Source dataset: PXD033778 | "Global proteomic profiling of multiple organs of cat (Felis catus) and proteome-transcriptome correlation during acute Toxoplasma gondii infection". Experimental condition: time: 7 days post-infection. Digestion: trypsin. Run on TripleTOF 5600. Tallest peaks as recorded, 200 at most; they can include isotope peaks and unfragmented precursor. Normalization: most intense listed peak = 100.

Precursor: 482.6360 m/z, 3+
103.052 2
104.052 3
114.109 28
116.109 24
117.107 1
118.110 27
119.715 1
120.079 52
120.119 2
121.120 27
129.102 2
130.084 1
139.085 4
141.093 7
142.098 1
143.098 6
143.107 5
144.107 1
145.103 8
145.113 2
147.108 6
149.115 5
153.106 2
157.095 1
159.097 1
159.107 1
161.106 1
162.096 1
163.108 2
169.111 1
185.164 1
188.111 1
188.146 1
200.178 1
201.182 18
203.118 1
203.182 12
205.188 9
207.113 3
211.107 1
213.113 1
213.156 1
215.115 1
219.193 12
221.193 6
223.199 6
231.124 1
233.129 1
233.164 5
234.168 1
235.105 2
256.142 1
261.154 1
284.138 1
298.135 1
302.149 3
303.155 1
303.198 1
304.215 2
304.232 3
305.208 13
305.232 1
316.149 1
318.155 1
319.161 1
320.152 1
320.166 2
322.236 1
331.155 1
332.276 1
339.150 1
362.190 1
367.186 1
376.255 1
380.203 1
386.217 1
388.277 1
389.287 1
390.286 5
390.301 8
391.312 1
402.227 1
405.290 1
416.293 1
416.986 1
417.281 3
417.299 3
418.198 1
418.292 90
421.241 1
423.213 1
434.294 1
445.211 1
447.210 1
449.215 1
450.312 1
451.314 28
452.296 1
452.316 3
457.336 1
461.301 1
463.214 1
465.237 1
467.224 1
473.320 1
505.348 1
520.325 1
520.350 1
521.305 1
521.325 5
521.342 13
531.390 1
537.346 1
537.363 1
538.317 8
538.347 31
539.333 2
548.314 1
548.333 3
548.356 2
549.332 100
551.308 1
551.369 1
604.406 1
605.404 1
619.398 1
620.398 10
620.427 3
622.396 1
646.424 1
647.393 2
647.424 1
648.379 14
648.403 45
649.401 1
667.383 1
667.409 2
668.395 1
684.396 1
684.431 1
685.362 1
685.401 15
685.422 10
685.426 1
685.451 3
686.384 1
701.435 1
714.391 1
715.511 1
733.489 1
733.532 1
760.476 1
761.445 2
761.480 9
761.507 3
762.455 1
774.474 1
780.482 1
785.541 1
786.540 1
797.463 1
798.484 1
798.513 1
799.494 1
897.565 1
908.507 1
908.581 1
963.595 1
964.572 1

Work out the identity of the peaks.
mz,ion
549.332,b2+
418.292,b1+
648.403,b3+
538.347,y2+
114.109,reporter
451.314,y1+
118.110,reporter
121.120,reporter
116.109,reporter
305.208,cleaved tag
521.342,a2+
685.422,y3+
620.398,a3+
761.480,b4+
390.301,a1+
521.325,y2-NH3+
104.052,immonium M
207.113,int. FS-CO
452.316,y1+ isotope
235.105,int. FS
120.119,reporter
667.409,y3-H2O+
185.164,int. VI-CO
213.156,int. VI
520.350,y2-H2O+
798.513,y4+
733.489,a4+
117.107,reporter
668.395,y3-NH3+
649.401,b3+ isotope
780.482,y4-H2O+
434.294,y1-NH3+
897.565,y5+

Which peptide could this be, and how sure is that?
(itraq8)-LMVIFSK(itraq8) - firm

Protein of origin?
45 kDa calcium-binding protein (SDF4, A0ABI7Z9B6), residues 113 to 119.

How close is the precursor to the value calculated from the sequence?
Compared with the calculated m/z (482.6385), the error amounts to -5.2 ppm.